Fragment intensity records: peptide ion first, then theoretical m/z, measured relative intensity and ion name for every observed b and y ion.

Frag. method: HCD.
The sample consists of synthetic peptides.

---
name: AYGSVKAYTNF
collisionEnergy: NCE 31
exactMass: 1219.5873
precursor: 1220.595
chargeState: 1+
mz: [235.108,280.129,292.129,379.161,478.230,606.325,677.362,743.372,840.425,842.441,941.473,986.494,1055.516]
h: [160,60,160,360,240,290,999,450,569,90,190,120,100]
ann: ["b2","y2","b3","b4","b5","b6","b7","y6","b8","y7","b9","y9","b10"]

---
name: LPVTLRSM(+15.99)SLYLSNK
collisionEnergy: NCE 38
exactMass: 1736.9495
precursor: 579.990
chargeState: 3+
mz: [147.113,211.144,261.156,348.188,461.272,501.276,624.335,664.356,714.879,737.419,764.414,1001.545,1277.692]
h: [739,468,801,999,406,135,291,114,656,52,375,281,62]
ann: ["y1","b2","y2","y3","y4","b9^2+","y5","y11^2+","y12^2+","y6","y13^2+","b9","b11"]

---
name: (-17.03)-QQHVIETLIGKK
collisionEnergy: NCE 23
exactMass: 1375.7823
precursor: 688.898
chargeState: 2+
mz: [147.113,240.098,275.208,332.229,377.157,445.313,476.225,558.397,569.353,589.309,615.846,659.445,718.352,788.488,819.400,901.572,932.484,1000.640,1045.568,1102.589,1137.699,1230.684]
h: [170,10,60,340,609,110,999,50,519,350,20,190,190,360,60,759,90,220,170,60,20,60]
ann: ["y1","b2","y2","y3","b3","y4","b4","y5","y10^2+","b5","b11^2+","y6","b6","y7","b7","y8","b8","y9","b9","b10","y10","b11"]

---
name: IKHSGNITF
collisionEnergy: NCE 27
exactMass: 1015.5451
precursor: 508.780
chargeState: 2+
mz: [166.086,242.186,267.134,319.174,375.716,379.245,426.240,452.238,466.277,637.342,750.426,775.373,851.473,903.468]
h: [559,110,739,20,270,40,999,30,40,170,629,140,260,50]
ann: ["y1","b2","y2","b6^2+","b7^2+","b3","b8^2+","y8^2+","b4","b6","b7","y7","b8","y8"]

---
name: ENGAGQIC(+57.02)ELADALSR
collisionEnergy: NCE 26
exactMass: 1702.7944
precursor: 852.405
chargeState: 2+
mz: [175.119,262.151,301.114,372.151,375.235,446.272,557.231,561.299,632.336,638.322,666.832,670.315,730.862,745.420,874.463,1034.494,1072.473,1147.578,1275.636,1332.658,1403.695,1460.716]
h: [80,200,100,50,90,190,60,180,230,60,70,80,170,250,250,999,60,480,90,340,50,60]
ann: ["y1","y2","b3","b4","y3","y4","b6","y5","y6","y11^2+","y12^2+","b7","y14^2+","y7","y8","y9","b10","y10","y11","y12","y13","y14"]

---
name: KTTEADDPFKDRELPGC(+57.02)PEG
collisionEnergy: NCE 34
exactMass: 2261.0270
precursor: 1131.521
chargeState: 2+
mz: [205.082,230.150,302.135,331.198,460.240,462.165,531.277,616.240,629.298,646.304,729.324,751.359,761.331,767.363,808.872,823.905,872.431,900.942,901.904,966.426,980.957,1005.452,1014.467,1016.949,1029.484,1067.473,1094.005,1129.494,1133.547,1248.574,1257.589,1404.675,1501.710]
h: [30,100,999,30,90,200,90,749,40,380,110,90,889,30,30,80,50,50,40,40,180,30,380,90,30,340,90,170,40,70,80,50,400]
ann: ["y2","b2","y3","b3","b4","y4","b5","y6","y11^2+","b6","y7","y13^2+","b7","b13^2+","y14^2+","b14^2+","b15^2+","b16^2+","y16^2+","y17^2+","b17^2+","b9","y9","y18^2+","b18^2+","y19^2+","b19^2+","y10","b10","b11","y11","b12","y13"]

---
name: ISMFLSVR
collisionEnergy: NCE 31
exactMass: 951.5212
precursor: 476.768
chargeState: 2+
mz: [175.119,201.123,274.187,332.164,361.219,474.303,479.232,621.372,752.412,839.444]
h: [90,210,30,20,170,360,20,629,659,999]
ann: ["y1","b2","y2","b3","y3","y4","b4","y5","y6","y7"]